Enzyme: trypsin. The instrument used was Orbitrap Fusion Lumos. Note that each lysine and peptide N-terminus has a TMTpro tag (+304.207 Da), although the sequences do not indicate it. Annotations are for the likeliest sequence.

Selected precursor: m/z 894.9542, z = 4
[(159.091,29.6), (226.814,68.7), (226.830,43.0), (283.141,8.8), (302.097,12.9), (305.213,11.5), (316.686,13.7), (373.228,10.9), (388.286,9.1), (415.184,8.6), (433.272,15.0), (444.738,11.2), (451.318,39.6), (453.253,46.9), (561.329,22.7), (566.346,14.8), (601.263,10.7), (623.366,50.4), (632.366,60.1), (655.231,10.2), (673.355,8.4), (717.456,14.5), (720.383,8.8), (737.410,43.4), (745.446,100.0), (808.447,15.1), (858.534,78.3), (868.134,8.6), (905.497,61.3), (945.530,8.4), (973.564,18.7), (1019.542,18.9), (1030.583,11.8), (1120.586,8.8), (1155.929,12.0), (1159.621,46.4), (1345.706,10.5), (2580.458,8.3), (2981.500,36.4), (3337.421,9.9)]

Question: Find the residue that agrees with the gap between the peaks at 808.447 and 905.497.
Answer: They sit 97.050 apart, and that matches proline (P) (residue mass 97.053).

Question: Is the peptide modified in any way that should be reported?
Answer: Affirmative: deamidation on N6.

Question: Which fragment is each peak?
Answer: 745.45 b4 | 858.53 b5 | 905.50 y6 | 632.37 b3 | 623.37 y3 | 453.25 y6 2+ | 1159.62 b8 | 737.41 y4 | 451.32 y1 | 159.09 W immonium | 561.33 b2 | 1019.54 y7 | 973.56 b6 | 808.45 y5 | 433.27 b1 | 566.35 y2 | 717.46 a4 | 302.10 internal N[Deamidated]GE | 1030.58 b7 | 305.21 whole tag | 444.74 y6-NH3 2+ | 1345.71 b9 | 720.38 y4-NH3 | 283.14 internal NPA | 1120.59 y8 | 415.18 internal IN[Deamidated]GE

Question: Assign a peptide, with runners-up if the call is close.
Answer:
#1 QQALIN[Deamidated]GEWLDANNGEAIDVTNPANGDK (confidence 0.99)

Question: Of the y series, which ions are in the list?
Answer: y1, y2, y3, y4, y5, y6, y7 and y8.